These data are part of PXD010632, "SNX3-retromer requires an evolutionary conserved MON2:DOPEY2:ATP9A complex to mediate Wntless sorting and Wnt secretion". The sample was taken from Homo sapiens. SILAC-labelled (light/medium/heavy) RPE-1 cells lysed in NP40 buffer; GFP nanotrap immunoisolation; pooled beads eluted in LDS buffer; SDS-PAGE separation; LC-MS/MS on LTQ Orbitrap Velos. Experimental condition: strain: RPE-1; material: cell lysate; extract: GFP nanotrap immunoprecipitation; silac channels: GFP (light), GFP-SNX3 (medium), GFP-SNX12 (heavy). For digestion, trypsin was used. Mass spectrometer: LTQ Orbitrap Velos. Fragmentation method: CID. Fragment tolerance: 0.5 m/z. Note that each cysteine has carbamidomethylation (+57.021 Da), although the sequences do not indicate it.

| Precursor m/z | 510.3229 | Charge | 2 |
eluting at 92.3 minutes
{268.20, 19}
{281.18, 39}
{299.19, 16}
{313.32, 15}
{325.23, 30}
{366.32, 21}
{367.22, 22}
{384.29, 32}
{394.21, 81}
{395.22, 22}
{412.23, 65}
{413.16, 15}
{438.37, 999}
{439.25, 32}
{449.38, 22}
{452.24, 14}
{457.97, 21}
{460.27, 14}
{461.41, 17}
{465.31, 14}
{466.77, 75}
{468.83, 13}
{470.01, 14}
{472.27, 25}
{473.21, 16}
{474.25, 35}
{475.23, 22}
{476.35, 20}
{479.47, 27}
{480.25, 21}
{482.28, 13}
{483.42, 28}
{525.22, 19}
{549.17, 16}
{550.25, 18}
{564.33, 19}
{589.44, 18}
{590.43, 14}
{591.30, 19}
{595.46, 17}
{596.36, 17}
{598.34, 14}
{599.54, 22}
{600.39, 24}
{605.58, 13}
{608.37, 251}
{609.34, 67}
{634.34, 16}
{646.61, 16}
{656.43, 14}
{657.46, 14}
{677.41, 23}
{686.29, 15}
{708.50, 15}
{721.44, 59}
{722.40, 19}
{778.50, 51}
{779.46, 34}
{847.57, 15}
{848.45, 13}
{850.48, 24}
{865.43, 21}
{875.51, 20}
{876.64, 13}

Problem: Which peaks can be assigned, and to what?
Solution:
281.18 b_4-H2O
325.23 y_3
394.21 b_5-H2O
395.22 b_5-H2O 13C
412.23 b_5
413.16 b_5 13C
438.37 y_4
439.25 y_4 13C
466.77 y_10 2+
608.37 y_6
609.34 y_6 13C
677.41 b_8-H2O
721.44 y_7
722.40 y_7 13C
778.50 y_8
865.43 b_10
875.51 y_9
876.64 y_9 13C

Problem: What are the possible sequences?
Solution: {"SGPGLIGLGIK[Label:13C(6)15N(2)]": 0.99}

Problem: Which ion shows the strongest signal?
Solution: The ion y_4 accounts for m/z 438.37: the last 4 residues (LGIK), charge 1+.

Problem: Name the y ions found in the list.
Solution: y3, y4, y6, y7, y8, y9 and y10.

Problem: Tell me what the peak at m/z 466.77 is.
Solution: m/z 466.77, ion y_10 2+, the last 10 residues (GPGLIGLGIK), charge 2+.

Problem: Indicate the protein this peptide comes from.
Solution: Superkiller complex protein 3 (SKIC3, Q6PGP7), residues 271 to 281.